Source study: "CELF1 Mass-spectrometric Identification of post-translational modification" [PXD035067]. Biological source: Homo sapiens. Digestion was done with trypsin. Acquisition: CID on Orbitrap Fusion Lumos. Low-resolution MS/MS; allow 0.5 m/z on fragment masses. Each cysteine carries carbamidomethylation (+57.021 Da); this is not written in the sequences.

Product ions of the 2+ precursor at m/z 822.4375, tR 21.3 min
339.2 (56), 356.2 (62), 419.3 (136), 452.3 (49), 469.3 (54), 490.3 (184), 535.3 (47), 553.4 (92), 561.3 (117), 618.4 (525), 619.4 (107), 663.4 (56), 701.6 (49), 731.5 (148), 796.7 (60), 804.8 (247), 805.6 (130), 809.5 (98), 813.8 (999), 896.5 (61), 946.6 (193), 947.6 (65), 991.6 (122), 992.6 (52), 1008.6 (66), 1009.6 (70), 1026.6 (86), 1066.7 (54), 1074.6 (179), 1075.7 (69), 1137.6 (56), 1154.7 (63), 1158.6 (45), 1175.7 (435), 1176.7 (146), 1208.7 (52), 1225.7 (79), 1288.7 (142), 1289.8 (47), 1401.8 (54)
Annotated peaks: none made
Peptide: unassigned
Neutral mass: 1642.860 Da